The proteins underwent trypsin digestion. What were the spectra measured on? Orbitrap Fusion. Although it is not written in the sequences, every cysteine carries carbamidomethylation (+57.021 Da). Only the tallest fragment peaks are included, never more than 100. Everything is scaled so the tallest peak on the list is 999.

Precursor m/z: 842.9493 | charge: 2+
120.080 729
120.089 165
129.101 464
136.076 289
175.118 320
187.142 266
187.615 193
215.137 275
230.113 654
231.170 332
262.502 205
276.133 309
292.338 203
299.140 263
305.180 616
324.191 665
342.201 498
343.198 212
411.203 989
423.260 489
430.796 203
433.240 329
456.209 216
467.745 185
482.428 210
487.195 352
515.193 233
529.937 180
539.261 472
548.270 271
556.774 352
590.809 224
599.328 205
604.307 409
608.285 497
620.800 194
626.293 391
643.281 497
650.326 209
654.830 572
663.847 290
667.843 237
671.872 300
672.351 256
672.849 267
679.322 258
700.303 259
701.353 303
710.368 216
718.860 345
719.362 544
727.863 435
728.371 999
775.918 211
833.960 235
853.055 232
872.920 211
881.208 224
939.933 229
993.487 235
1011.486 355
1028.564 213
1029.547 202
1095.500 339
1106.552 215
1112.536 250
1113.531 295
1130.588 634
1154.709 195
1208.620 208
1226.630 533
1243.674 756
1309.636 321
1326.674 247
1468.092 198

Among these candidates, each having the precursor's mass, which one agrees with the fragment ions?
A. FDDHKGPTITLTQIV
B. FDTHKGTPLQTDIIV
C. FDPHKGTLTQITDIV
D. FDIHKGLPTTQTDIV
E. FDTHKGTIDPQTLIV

A, sequence FDDHKGPTITLTQIV.

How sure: very strong, 99%
Identified fragments:
immonium F 120.080
b12-H2O++ 654.830
b13-NH3++ 719.362
y3-NH3 342.201
b5 643.281
b13++ 727.863
b11-H2O++ 604.307
b9 1011.486
b10++ 556.774
a4 487.195
b13-H2O++ 718.860
b10-NH3 1095.500
y2 231.170
b12-NH3 1309.636
b10 iso1 1113.531
b12++ 663.847
b6 700.303
b10 1112.536
b12 1326.674
b9-H2O 993.487
precursor-H2O++ 833.960
b4 515.193
int LTQ 343.198